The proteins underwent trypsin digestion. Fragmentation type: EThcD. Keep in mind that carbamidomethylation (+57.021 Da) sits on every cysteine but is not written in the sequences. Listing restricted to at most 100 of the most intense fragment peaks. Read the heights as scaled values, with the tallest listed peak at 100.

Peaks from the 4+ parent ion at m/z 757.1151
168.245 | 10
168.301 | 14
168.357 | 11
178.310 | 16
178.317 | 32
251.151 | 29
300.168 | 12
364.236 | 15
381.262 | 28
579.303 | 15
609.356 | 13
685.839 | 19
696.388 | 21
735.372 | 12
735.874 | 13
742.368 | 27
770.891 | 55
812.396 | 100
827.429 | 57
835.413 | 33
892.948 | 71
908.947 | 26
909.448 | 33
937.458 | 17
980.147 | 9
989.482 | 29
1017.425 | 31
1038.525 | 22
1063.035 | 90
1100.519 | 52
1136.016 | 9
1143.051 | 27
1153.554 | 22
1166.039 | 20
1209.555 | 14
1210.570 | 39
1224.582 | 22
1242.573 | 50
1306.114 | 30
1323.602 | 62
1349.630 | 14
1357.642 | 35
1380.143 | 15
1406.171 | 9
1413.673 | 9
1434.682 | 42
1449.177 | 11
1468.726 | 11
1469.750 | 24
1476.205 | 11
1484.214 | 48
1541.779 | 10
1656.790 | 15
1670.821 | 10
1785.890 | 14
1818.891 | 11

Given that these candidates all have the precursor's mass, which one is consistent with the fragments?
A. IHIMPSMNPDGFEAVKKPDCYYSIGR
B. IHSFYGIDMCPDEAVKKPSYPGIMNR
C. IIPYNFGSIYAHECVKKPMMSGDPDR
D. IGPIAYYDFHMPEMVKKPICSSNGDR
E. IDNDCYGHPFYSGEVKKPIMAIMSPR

Answer: A

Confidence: 99%
What each peak is: {"z5": 579.303, "z6": 742.368, "z8": 1017.425, "z10": 1242.573, "z11++": 685.839, "z12": 1469.750, "z12++": 735.372, "z13++": 770.891, "z14++": 835.413, "z15++": 908.947, "z16++": 937.458, "z19++": 1100.519, "z20++": 1166.039, "z21++": 1209.555, "z23++": 1323.602, "z24++": 1380.143, "b2": 251.151, "b3": 364.236, "c3": 381.262, "c5": 609.356, "c6": 696.388, "c7": 827.429, "c9": 1038.525, "c10": 1153.554, "c11": 1210.570, "c12": 1357.642, "c15": 1656.790, "c16++": 892.948, "c19++": 1063.035, "c20++": 1143.051, "c21++": 1224.582, "c22++": 1306.114, "c23++": 1349.630, "c24++": 1406.171, "c25++": 1434.682, "y12-NH3": 1468.726, "z13+H": 1541.779, "z14+H": 1670.821, "z12++ iso1": 735.874, "z15++ iso1": 909.448}